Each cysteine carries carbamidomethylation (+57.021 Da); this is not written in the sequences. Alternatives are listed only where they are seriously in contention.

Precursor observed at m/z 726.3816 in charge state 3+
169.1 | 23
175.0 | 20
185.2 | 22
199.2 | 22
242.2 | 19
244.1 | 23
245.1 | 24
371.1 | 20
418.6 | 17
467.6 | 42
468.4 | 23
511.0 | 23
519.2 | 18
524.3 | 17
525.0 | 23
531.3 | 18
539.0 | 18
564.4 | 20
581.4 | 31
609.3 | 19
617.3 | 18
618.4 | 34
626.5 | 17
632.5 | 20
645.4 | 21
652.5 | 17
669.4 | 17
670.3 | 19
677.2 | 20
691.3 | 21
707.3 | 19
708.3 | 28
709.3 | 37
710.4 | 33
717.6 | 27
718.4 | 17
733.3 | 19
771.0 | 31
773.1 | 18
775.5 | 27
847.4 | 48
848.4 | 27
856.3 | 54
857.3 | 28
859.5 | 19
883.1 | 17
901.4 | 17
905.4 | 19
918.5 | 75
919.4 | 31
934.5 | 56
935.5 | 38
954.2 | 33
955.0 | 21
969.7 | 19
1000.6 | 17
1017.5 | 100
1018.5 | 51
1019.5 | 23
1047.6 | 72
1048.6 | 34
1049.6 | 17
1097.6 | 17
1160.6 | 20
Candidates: {"VIQNHDINLIVANDELNSR": 0.99}
Elemental formula: C92H153N29O32
Calculated mass: 2176.1236 Da
Precursor error: -0.3 ppm
Explained intensity: 45%
Bond coverage: 9 of 18
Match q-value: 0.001
Observed mass: 2176.123 Da
Stretches of unproven order: V1-D6, I7-N8, E15-S18
Assignments:
* 175.0 = y1
* 185.2 = a2
* 244.1 = y2-H2O
* 245.1 = y2-NH3 or y4^2
* 524.3 = b9^2
* 564.4 = a5
* 618.4 = y5
* 707.3 = b6
* 733.3 = y6
* 847.4 = y7
* 848.4 = y7 iso1
* 901.4 = y8-NH3 or b16^2
* 918.5 = y8
* 919.4 = y8 iso1
* 934.5 = b8
* 935.5 = b8 iso1
* 1000.6 = y9-NH3
* 1017.5 = y9
* 1018.5 = y9 iso1
* 1047.6 = b9
* 1048.6 = b9 iso1
* 1160.6 = b10

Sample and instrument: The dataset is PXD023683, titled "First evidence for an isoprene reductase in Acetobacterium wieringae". Sample conditions: organism: enrichment culture (Acetobacterium wieringae and Comamonas sp.); material: cells; medium: H2/bicarbonate minimal medium; treatment: isoprene; time: 10 days. Enzyme: trypsin. MS/MS on Orbitrap Fusion Lumos, fragmentation by HCD. Fragments were measured at unit resolution, so match them within 0.5 m/z.